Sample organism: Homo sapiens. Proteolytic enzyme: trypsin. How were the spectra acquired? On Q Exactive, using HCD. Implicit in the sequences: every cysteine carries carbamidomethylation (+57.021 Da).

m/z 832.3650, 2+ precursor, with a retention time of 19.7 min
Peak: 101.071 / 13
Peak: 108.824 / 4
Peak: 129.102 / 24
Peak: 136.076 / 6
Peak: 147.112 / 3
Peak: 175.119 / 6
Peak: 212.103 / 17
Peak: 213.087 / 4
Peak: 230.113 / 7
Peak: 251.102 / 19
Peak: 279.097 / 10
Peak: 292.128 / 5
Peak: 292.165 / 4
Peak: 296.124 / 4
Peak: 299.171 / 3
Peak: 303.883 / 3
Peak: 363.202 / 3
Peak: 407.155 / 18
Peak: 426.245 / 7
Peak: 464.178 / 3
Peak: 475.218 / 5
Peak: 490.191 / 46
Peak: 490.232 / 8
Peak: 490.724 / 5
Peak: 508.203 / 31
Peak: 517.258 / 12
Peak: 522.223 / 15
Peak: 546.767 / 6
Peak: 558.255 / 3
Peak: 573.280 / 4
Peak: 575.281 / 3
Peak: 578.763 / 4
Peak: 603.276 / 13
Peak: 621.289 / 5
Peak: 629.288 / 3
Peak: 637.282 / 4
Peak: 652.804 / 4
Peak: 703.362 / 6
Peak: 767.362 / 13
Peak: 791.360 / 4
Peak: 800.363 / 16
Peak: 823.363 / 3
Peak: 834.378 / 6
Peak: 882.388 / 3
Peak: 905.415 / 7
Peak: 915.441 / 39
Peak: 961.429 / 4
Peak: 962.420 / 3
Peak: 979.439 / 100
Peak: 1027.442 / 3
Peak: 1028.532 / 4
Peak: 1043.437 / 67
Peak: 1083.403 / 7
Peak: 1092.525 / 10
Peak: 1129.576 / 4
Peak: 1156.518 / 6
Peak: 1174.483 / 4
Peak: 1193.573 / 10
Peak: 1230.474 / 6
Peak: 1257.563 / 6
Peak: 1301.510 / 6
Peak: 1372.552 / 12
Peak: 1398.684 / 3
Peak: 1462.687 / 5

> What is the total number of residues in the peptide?
It contains 14 residues.

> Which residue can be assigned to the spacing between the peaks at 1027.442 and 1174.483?
Delta = 147.041; match: methionine (M) with oxidation (residue mass 147.035).

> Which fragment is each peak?
175.119 [y1 +R]; 637.282 [y5]; 1043.437 [y9]; 522.223 [y9(2+)]; 1156.518 [y10 +L]; 578.763 [y10(2+)]; 1257.563 [y11 +T]; 629.288 [y11(2+)]; 279.097 [b2 +DY]; 407.155 [b3 +Q]; 508.203 [b4 +T]; 621.289 [b5 +L]; 1027.442 [b9]; 1174.483 [b10 +M(ox)]; 426.245 [y4-CH4SO]; 573.280 [y5-CH4SO]; 767.362 [y7-CH4SO]; 882.388 [y8-CH4SO]; 979.439 [y9-CH4SO]; 1092.525 [y10-CH4SO]; 546.767 [y10-CH4SO(2+)]; 1193.573 [y11-CH4SO]; 490.191 [b4-H2O]; 603.276 [b5-H2O]; 251.102 [a2]; 800.363 [precursor-CH4SO(2+)]; 823.363 [precursor-H2O(2+)]; 101.071 [immonium Q]; 136.076 [immonium Y]

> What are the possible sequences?
DYQTLPDGHM(ox)PAM(ox)R
Certainty: 0.99
Close rivals: nothing close

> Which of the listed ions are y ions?
y1, y5, y9, y10 and y11.

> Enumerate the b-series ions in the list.
b2, b3, b4, b5, b9 and b10.